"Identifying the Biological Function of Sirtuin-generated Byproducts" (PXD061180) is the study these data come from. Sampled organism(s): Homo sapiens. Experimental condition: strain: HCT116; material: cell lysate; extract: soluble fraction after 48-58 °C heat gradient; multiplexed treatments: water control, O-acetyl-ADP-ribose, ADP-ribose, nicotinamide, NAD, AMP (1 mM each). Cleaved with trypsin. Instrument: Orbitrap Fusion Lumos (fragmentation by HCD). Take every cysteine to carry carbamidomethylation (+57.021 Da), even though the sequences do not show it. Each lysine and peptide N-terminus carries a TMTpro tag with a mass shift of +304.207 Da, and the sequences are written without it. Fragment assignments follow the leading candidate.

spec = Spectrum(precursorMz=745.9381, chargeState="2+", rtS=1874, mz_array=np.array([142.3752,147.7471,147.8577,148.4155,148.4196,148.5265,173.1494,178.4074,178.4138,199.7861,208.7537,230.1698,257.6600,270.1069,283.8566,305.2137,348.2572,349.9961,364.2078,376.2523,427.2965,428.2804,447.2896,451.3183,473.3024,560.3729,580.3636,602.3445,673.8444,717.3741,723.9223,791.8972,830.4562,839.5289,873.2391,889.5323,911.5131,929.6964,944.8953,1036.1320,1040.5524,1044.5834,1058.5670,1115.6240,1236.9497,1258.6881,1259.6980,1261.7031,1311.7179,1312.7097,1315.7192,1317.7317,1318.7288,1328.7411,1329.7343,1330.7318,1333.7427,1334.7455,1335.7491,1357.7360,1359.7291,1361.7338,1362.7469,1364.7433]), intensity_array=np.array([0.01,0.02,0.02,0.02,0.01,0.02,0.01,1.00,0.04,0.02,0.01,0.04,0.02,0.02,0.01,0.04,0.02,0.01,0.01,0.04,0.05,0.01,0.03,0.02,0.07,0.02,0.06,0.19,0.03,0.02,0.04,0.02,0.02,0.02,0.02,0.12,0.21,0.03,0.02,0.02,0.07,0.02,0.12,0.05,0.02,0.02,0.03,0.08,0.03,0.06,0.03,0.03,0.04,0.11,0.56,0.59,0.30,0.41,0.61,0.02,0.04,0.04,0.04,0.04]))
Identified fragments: 451.3183 y1 +K; 580.3636 y2 +E; 830.4562 y4 +SY; 1044.5834 y6 +IT; 1115.6240 y7 +A; 376.2523 b1 +A; 447.2896 b2 +A; 560.3729 b3 +I; 911.5131 b6 +TSY; 1040.5524 b7 +E; 348.2572 a1; 305.2137 cleaved tag
Leading candidate: AAITSYEK [good]
Modifications: only the fixed ones; Precursor error: -1.4 ppm; Intensity explained: 10%; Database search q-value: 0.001; Measured neutral mass: 1489.862 Da; Residues the ladder does not order: S5-Y6